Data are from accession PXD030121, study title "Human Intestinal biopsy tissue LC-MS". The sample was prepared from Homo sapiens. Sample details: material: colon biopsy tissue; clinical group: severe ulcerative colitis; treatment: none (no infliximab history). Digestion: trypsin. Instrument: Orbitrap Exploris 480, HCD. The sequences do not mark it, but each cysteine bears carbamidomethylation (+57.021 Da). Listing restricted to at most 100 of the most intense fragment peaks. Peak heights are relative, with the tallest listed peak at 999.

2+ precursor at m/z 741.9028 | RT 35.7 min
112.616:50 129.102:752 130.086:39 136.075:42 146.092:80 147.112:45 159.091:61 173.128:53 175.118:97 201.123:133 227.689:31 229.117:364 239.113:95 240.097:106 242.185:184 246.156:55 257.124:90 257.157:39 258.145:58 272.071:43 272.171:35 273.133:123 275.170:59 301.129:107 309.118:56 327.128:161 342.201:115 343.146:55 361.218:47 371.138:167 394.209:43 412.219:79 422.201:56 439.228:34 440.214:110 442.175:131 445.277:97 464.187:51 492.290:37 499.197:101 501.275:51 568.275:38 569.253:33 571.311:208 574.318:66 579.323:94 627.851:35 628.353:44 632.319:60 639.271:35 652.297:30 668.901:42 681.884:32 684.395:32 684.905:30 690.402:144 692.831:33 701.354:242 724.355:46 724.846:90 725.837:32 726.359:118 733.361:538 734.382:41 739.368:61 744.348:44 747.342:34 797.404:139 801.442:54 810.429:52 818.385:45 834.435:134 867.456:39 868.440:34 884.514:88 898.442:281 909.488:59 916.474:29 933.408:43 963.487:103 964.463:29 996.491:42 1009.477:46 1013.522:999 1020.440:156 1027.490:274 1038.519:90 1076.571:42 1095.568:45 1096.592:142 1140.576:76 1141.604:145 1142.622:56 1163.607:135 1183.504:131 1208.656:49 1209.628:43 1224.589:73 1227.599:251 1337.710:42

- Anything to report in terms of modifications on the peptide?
  No reportable modification.

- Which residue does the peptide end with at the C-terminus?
  K, that is, lysine.

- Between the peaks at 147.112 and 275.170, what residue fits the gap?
  The residue matching the gap of 128.058 is glutamine (Q), residue mass 128.059.

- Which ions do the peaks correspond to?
  147.112,y1 +K
275.170,y2 +Q
445.277,y4 +GI
574.318,y5 +E
801.442,y7 +QV
916.474,y8 +D
1013.522,y9 +P
1141.604,y10 +K
571.311,y10^2
627.851,y11^2 +L
684.395,y12^2 +L
229.117,b2 +DL
342.201,b3 +L
810.429,b7
909.488,b8 +V
1095.568,b10 +EG
1208.656,b11 +I
129.102,y1-H2O
130.086,y1-NH3
258.145,y2-NH3
996.491,y9-NH3
201.123,a2
440.214,int(PDQV)
569.253,int(PDQVE)
628.353,y11^2 13C

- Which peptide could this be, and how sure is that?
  {"DLLKPDQVEGIQK": "90%"}

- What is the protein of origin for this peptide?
  Kinectin (KTN1, Q86UP2), residues 253 to 265.

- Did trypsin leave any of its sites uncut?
  Zero.

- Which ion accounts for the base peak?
  m/z: 1013.522 | Ion: y9 | Description: the last 9 residues (PDQVEGIQK), charge 1+